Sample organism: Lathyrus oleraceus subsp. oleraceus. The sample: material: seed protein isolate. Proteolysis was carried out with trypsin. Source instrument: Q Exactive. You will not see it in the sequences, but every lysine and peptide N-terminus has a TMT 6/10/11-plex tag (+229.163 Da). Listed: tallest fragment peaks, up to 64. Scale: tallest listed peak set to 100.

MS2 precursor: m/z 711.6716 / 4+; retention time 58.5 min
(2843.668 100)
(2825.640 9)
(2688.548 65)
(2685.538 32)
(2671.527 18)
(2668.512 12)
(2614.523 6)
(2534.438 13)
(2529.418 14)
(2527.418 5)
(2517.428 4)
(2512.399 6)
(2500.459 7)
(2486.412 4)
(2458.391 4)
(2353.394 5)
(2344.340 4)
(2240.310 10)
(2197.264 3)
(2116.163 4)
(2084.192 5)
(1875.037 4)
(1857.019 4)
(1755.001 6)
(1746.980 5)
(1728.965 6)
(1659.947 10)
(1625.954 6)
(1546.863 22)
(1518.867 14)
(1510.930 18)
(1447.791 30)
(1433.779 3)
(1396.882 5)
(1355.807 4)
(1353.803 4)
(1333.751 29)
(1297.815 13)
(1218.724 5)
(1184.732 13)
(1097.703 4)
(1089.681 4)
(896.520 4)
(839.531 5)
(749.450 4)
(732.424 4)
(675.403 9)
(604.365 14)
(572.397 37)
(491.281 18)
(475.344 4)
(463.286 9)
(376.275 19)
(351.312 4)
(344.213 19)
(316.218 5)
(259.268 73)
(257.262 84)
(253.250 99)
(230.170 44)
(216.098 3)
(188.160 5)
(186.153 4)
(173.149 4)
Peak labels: 376.28 y1 +K, 475.34 y2 +V, 572.40 y3 +P, 1097.70 y7, 1184.73 y8 +S, 1297.82 y9 +I, 1396.88 y10 +V, 1510.93 y11 +N, 1625.95 y12 +D, 1755.00 y13 +E, 2240.31 y16 +AGK, 2353.39 y17 +L, 2500.46 y18 +F, 344.21 b1 +N, 491.28 b2 +F, 604.37 b3 +L, 675.40 b4 +A, 732.42 b5 +G, 1089.68 b6 +K, 1218.72 b7 +E, 1333.75 b8 +D, 1447.79 b9 +N, 1546.86 b10 +V, 1659.95 b11 +I, 1746.98 b12 +S, 1875.04 b13 +Q, 2116.16 b15 +IQ, 839.53 y5-NH3, 1728.97 b12-H2O, 1857.02 b13-H2O, 316.22 a1, 463.29 a2, 1518.87 a10, 2843.67 p, 230.17 intact tag
Leading candidate: NFLAGKEDNVISQIQRPVK
Match confidence: confident
Other possibilities: n/a
Mods: only the fixed ones
Elemental formula: C119[13C]12H218N31[15N]3O35
Theoretical neutral mass: 2842.6637 Da
Error: -2.3 ppm
Matched intensity: 51%
Backbone bonds with an ion: 17 of 18
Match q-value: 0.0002
Taxon: Pisum sativum